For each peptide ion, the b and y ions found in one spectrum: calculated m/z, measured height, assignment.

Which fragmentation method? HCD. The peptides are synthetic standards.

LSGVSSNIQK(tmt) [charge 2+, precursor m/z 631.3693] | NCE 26
201.123	7	b2
258.145	9	b3
357.213	17	b4
376.276	41	y1
409.750	2	y5(2+)
444.245	7	b5
453.266	5	y6(2+)
502.801	5	y7(2+)
504.334	100	y2
531.311	14	y8(2+)
574.827	9	y9(2+)
617.418	34	y3
645.320	10	b7
731.461	29	y4
758.404	11	b8
818.493	38	y5
886.463	5	b9
905.525	84	y6
1004.594	3	y7
1061.615	6	y8
1148.647	2	y9

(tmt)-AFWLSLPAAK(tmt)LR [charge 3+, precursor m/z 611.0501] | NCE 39
175.119	40	y1
288.203	5	y2
301.207	41	b1
323.234	1	y3(2+)
358.753	4	y4(2+)
394.271	1	y5(2+)
442.798	100	y6(2+)
448.276	46	b2
499.340	15	y7(2+)
542.856	21	y8(2+)
599.398	22	y9(2+)
634.355	69	b3
645.461	4	y3
692.437	23	y10(2+)
716.498	6	y4
747.439	33	b4
765.972	23	y11(2+)
772.474	12	b10(2+)
787.535	10	y5
829.016	14	b11(2+)
834.471	55	b5
884.588	86	y6
947.555	11	b6
997.672	6	y7
1084.704	20	y8
1197.788	9	y9
1383.867	2	y10

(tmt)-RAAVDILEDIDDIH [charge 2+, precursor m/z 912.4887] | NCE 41
156.077	100	y1
269.161	13	y2
384.188	3	y3
386.271	6	b1
457.308	1	b2
484.808	7	b7(2+)
499.215	2	y4
528.346	3	b3
549.329	7	b8(2+)
606.843	29	b9(2+)
612.299	1	y5
627.414	4	b4
720.898	5	b11(2+)
742.441	41	b5
778.412	3	b12(2+)
855.525	5	b6
968.609	3	b7
1097.652	4	b8
1212.679	16	b9
1440.790	5	b11
1555.817	10	b12

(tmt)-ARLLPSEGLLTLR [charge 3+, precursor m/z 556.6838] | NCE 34
175.119	79	y1
229.158	36	b2(2+)
285.700	13	b3(2+)
288.203	7	y2
301.207	3	b1
342.242	21	b4(2+)
389.251	18	y3
390.768	7	b5(2+)
434.284	10	b6(2+)
457.308	4	b2
493.287	21	y9(2+)
498.806	32	b7(2+)
502.335	31	y4
527.316	54	b8(2+)
549.830	2	y10(2+)
583.858	100	b9(2+)
615.419	12	y5
640.400	74	b10(2+)
672.440	64	y6
683.477	9	b4
690.924	50	b11(2+)
747.466	13	b12(2+)
801.483	29	y7
867.561	3	b6
888.515	53	y8
985.568	91	y9
996.604	4	b7
1053.625	18	b8
1098.652	10	y10
1166.709	16	b9
1211.736	8	y11
1279.794	3	b10
1380.841	2	b11

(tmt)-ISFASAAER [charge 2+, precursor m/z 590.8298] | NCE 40
175.119	100	y1
304.162	5	y2
343.254	32	b1
375.199	4	y3
430.286	21	b2
533.268	7	y5
577.355	21	b3
604.305	9	y6
648.392	24	b4
735.424	29	b5
751.373	8	y7
806.461	20	b6
838.405	32	y8
877.498	11	b7
1006.541	10	b8

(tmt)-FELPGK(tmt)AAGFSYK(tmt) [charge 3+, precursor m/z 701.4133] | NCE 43
376.276	32	y1
377.239	36	b1
506.281	100	b2
539.339	14	y2
565.852	8	b6(2+)
601.371	6	b7(2+)
619.365	30	b3
626.371	17	y3
636.889	2	b8(2+)
665.400	5	y8(2+)
716.418	3	b4
738.934	3	b10(2+)
742.437	12	y10(2+)
773.440	9	y4
782.450	2	b11(2+)
798.979	1	y11(2+)
830.461	13	y5
863.982	2	b12(2+)
901.498	10	y6
972.535	10	y7

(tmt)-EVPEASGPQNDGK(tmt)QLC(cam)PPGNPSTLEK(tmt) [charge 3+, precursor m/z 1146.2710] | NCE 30
359.213	33	b1
376.276	22	y1
458.281	78	b2
634.856	44	y10(2+)
684.377	11	b4
884.468	11	b13(2+)
903.535	56	y6
948.497	22	b14(2+)
1005.039	33	b15(2+)
1042.582	56	y15(2+)
1085.054	78	b16(2+)
1171.652	11	y9
1267.639	22	b20(2+)
1268.705	100	y10
1353.648	33	b11
1428.735	11	y11
1490.266	22	y24(2+)

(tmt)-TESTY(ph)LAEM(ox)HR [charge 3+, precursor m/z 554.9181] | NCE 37
175.119	60	y1
230.110	6	y3(2+)
294.632	9	y4(2+)
312.178	27	y2
330.150	19	y5(2+)
331.218	14	b1
386.692	10	y6(2+)
459.213	21	y3
460.260	48	b2
547.292	51	b3
588.256	40	y4
648.340	100	b4
659.293	75	y5
772.377	30	y6
891.370	65	b5
1004.454	15	b6
1015.407	5	y7
1075.491	5	b7
1204.534	3	b8

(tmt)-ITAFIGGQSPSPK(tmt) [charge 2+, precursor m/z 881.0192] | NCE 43
343.254	45	b1
376.276	17	y1
444.302	45	b2
473.328	100	y2
515.339	57	b3
560.361	8	y3
657.413	30	y4
662.407	47	b4
744.445	10	y5
775.492	12	b5
832.513	6	b6
872.504	1	y6
889.534	5	b7
929.525	2	y7
986.547	7	y8
1017.593	5	b8
1099.631	2	y9
1104.625	3	b9